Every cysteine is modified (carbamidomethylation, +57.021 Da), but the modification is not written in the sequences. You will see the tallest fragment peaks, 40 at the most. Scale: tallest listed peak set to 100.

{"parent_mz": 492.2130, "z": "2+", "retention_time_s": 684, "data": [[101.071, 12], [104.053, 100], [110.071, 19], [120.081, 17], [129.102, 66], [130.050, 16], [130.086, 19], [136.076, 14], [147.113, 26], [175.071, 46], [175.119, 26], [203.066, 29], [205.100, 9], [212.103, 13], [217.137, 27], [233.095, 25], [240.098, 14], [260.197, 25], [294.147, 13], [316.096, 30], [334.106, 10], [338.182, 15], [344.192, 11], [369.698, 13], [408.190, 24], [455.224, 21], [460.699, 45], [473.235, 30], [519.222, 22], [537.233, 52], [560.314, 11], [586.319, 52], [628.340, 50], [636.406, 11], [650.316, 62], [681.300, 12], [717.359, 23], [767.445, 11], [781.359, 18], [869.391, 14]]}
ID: DSMIENM[+15.9949]K
Estimated probability: 99%
Mods: oxidation on M7
Molecular formula: C38H66N10O16S2
Calculated monoisotopic mass: 982.4100 Da
Error: +1.5 ppm
Bonds covered: 6 of 7
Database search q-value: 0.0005
Residues the ladder does not order: D1-S2
Peak identities:
Imm-M: 104.053
y1-H2O: 129.102
y1-NH3: 130.086
y1: 147.113
a2: 175.071
b2: 203.066
y2: 294.147
b3-H2O: 316.096
b3: 334.106
y3-CH4SO: 344.192
y3: 408.190
y4-CH4SO: 473.235
y4-H2O: 519.222
y4: 537.233
y5-CH4SO: 586.319
y5: 650.316
y6-CH4SO: 717.359
y6: 781.359

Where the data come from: Organism: Homo sapiens. Sample details: material: right atrium biopsy; clinical group: mitral valve regurgitation; fraction: 5. Proteins were cut into peptides with trypsin. Recorded with HCD fragmentation (instrument: Q Exactive).